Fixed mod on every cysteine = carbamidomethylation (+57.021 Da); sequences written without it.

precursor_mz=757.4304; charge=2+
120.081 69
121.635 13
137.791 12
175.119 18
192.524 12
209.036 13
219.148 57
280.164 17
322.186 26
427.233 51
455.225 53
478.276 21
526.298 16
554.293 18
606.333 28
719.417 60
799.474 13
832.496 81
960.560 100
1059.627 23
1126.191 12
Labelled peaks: 175.119 = y1 +R | 322.186 = y2 +F | 478.276 = y4 +GV | 606.333 = y5 +Q | 719.417 = y6 +L | 832.496 = y7 +L | 960.560 = y8 +Q | 1059.627 = y9 +V | 455.225 = b4 | 554.293 = b5 +V | 280.164 = a3 | 427.233 = a4 | 526.298 = a5 | 120.081 = imm. F
Peptide: [Gln->pyro-Glu]-QPVFVQLLQGVFR
Chance of being right: 0.99
Elemental formula: C73H112N18O17; Intensity explained: 81%; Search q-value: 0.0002; Taxon: Homo sapiens; Observed mass: 1512.846 Da

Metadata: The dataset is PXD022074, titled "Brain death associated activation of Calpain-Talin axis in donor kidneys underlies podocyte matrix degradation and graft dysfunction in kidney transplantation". The biological material was derived from Homo sapiens. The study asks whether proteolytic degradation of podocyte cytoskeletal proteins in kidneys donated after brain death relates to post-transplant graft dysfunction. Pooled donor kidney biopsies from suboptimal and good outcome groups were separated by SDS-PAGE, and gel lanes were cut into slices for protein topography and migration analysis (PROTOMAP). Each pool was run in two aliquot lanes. Recorded for this sample: run type: fraction series; material: kidney cortex biopsy, pooled; fraction: gel slice 04. Protein digestion was performed with trypsin. For these measurements the instrument was Q Exactive HF.